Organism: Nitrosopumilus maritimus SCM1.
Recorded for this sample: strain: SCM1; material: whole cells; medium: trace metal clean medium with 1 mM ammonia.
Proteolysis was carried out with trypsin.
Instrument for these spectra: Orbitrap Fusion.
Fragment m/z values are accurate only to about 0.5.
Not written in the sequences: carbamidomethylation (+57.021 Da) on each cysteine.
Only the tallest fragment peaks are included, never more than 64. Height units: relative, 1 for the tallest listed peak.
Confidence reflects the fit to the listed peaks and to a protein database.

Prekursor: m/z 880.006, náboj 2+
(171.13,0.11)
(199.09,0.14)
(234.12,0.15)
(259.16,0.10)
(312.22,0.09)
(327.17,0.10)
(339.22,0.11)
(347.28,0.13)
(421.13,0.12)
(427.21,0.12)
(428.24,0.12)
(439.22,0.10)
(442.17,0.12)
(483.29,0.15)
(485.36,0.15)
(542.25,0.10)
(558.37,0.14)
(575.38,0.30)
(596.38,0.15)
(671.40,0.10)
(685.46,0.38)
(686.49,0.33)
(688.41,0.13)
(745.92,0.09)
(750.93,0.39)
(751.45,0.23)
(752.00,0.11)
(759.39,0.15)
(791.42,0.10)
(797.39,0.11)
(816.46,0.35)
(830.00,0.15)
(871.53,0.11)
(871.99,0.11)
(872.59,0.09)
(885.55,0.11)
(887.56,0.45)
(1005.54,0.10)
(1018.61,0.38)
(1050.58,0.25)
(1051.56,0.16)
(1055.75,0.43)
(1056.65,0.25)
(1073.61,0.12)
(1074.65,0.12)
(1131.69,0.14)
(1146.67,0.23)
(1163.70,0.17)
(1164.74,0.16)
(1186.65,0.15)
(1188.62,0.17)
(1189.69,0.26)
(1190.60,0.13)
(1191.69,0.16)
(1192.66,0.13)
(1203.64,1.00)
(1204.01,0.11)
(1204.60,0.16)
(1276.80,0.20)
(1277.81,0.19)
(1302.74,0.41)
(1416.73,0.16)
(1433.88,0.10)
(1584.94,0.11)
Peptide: TPQGVIIFTTSEPIKK
Assignment confidence: high, 90%
PTMs: none
Chemical formula: C81H135N19O24
Calculated mass: 1757.9927 Da
Matched intensity: 20%
Backbone bonds with an ion: 7 of 15
Species: Nitrosopumilus maritimus
Precursor neutral mass: 1757.997 Da
Peak annotations: 171.13 [a2+], 199.09 [b2+], 327.17 [b3+], 483.29 [b5+], 485.36 [y4+], 596.38 [b6+], 688.41 [y12++], 885.55 [y8-H2O+], 1050.58 [y9+], 1051.56 [y9+ 13C], 1146.67 [y10-NH3+], 1163.70 [y10+], 1276.80 [y11+], 1277.81 [y11+ 13C], 1584.94 [a15+]